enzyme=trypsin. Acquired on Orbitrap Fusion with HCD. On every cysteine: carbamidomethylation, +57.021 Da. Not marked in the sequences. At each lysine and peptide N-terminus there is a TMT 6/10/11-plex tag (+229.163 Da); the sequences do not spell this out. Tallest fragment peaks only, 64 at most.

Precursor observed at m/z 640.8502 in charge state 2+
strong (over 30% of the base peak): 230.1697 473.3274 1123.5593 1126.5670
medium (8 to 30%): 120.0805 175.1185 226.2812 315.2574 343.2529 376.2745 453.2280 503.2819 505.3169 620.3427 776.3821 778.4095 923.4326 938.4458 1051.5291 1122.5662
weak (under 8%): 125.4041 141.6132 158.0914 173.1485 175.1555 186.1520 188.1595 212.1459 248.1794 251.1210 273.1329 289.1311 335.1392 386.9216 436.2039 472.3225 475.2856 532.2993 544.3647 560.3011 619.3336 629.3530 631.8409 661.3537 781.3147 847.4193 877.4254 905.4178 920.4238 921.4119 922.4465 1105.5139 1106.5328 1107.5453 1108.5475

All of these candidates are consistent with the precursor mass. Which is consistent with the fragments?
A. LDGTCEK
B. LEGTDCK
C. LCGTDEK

Which one? C, LCGTDEK.

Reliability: 0.99
What each peak is:
mz,ion
376.2745,y1
505.3169,y2
620.3427,y3
778.4095,y5
938.4458,y6
343.2529,b1
503.2819,b2
560.3011,b3
661.3537,b4
776.3821,b5
905.4178,b6
920.4238,y6-H2O
921.4119,y6-NH3
315.2574,a1
475.2856,a2
877.4254,a6
631.8409,precursor-H2O²⁺
230.1697,intact tag